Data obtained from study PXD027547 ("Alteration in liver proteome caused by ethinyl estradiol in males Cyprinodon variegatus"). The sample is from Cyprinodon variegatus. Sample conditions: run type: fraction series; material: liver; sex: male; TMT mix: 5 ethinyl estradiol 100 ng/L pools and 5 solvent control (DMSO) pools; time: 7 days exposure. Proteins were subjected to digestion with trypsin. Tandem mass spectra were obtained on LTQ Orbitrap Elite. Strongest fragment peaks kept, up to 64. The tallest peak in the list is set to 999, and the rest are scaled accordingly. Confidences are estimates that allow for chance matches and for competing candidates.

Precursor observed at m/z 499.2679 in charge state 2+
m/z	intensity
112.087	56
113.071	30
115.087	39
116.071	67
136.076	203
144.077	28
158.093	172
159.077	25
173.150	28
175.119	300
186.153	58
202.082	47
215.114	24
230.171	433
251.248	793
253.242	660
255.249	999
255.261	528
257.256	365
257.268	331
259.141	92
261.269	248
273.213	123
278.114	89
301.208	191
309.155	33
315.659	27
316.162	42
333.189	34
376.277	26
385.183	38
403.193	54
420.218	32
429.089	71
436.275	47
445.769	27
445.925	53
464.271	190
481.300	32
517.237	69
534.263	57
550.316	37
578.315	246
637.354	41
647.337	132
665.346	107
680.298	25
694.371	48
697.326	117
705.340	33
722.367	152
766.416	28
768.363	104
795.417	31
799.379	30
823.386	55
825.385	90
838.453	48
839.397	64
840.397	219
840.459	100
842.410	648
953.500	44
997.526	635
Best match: [TMT6plex]-AYNSGTR (confidence 99%)
Mods: a TMT 6/10/11-plex tag on the N-terminus; Precursor mass error: +2.1 ppm; Matched intensity: 37%; Bond coverage: 6 of 6; Protein's organism: Cyprinodon variegatus; Observed mass: 996.521 Da; Order not fixed by the main ion series: none
Labelled peaks:
112.087  Imm-R-17
136.076  Imm-Y
158.093  y1-17
175.119  y1
230.171  whole tag
259.141  y2-17
273.213  a1
301.208  b1
316.162  y3-17
333.189  y3
403.193  y4-17
420.218  y4
436.275  a2
464.271  b2
517.237  y5-17
534.263  y5
550.316  a3
578.315  b3
637.354  a4
647.337  b4-18
665.346  b4
680.298  y6-17
694.371  a5
697.326  y6
705.340  b5-17
722.367  b5
997.526  p